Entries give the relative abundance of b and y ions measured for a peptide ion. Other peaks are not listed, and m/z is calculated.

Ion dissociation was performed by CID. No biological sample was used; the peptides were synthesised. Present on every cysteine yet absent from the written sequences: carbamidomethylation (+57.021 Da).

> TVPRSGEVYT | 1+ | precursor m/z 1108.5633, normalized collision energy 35
1007.516=999 y_9
727.373=699 b_7
989.505=639 b_9
908.447=480 y_8
826.442=140 b_8
454.277=90 b_4
541.309=50 b_5
598.331=50 b_6
511.240=40 y_4
655.293=30 y_6
811.394=20 y_7

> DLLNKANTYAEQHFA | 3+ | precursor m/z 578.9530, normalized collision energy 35
753.870=999 y_13++
702.321=919 y_6
631.283=370 y_5
697.328=320 y_12++
229.118=250 b_2
517.269=250 b_9++
823.402=200 b_14++
749.868=190 b_13++
433.196=170 y_7++
552.788=170 b_10++
870.468=170 b_8
540.741=160 y_9++
502.241=150 y_4
865.384=120 y_7
342.202=110 b_3
617.309=110 b_11++
351.664=100 y_6++
435.738=90 b_8++
681.338=90 b_12++
769.420=80 b_7
374.182=70 y_3
483.719=60 y_8++
640.307=50 y_11++
1033.531=50 b_9
316.145=40 y_5++
655.377=40 b_6
237.123=30 y_2
385.214=30 b_7++
456.245=30 b_4
584.340=20 b_5
810.412=20 y_14++
966.432=20 y_8
1104.568=20 b_10

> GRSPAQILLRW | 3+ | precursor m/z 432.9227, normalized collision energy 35
412.243=999 b_8++
474.282=571 y_3
355.701=467 b_7++
587.366=376 y_4
546.835=363 b_10++
299.159=298 b_6++
414.758=298 y_6++
469.252=260 b_5
205.097=195 y_1
700.450=182 y_5
350.729=169 y_5++
597.310=130 b_6
294.187=117 y_4++
398.215=117 b_4
361.198=104 y_2
710.394=91 b_7
235.130=39 b_5++
498.803=39 y_8++
450.277=26 y_7++
542.319=26 y_9++
199.611=13 b_4++
620.370=13 y_10++

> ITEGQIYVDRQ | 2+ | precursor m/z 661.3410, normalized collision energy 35
680.336=999 y_5
793.420=450 y_6
418.204=430 y_3
517.273=420 y_4
642.346=420 b_6
978.500=280 y_8
604.799=270 y_10++
588.306=260 b_10++
1107.543=250 y_9
554.275=210 y_9++
904.477=200 b_8
529.262=170 b_5
805.409=150 b_7
303.178=120 y_2
1175.605=120 b_10
1019.504=90 b_9
921.479=80 y_7
401.203=60 b_4
215.139=30 b_2
344.182=30 b_3
489.754=30 y_8++
461.243=20 y_7++
1208.591=20 y_10

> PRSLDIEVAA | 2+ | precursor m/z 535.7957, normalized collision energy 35
491.272=999 b_9++
455.753=789 b_8++
910.499=320 b_8
811.431=200 b_7
406.219=110 b_7++
682.388=70 b_6
569.304=60 b_5
161.092=50 y_2
260.160=40 y_3
389.203=30 y_4
502.287=30 y_5
341.698=20 b_6++
454.277=10 b_4

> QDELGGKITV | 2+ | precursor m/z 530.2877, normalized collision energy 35
574.356=999 y_6
471.748=350 b_9++
687.440=300 y_7
219.134=280 y_2
486.219=260 b_4
517.334=230 y_5
841.441=230 b_8
373.135=200 b_3
816.483=160 y_8
460.313=130 y_4
244.093=110 b_2
600.262=80 b_6
728.357=80 b_7
942.489=70 b_9
332.218=60 y_3
344.224=30 y_7++
421.224=30 b_8++
543.241=30 b_5
408.745=20 y_8++
466.258=20 y_9++
931.509=20 y_9